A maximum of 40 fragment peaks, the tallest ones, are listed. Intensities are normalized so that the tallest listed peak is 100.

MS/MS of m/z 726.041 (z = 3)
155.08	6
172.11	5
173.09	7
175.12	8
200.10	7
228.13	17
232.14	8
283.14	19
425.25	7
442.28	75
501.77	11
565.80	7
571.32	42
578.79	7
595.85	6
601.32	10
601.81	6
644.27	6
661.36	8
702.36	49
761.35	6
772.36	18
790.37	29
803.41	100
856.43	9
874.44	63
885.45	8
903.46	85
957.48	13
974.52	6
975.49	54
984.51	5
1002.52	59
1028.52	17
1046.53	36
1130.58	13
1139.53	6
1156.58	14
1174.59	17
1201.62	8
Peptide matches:
1. KIAC[+57.0215]DTTLVQATATMEPIGR (99%)
PTMs: carbamidomethylation on C4 | Theoretical neutral mass: 2175.1028 Da | Intensity explained: 93% | Cleavages seen: 12 of 19 | Neutral mass: 2175.101 Da
Labelled peaks: y7 (803.41), b8 (903.46), y4 (442.28), y8 (874.44), b9 (1002.52), y9 (975.49), y6 (702.36), y5 (571.32), y10 (1046.53), b7 (790.37), b7-H2O (772.36), internal VQ (228.13), y10-H2O (1028.52), y11 (1174.59), y11-H2O (1156.58), b10 (1130.58), y9-H2O (957.48), b9++ (501.77), b11++ (601.32), y8-H2O (856.43), b8-H2O (885.45), y1 (175.12), b11 (1201.62), y2 (232.14), y11-H2O++ (578.79), internal QA (200.10), y4-NH3 (425.25), internal AT (173.09), b10++ (565.80), internal AT-H2O (155.08), internal QA-CO (172.11), b9-H2O (984.51)

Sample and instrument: The sample is from Nasonia vitripennis. Proteolytic enzyme: trypsin. Data were collected on Q Exactive HF.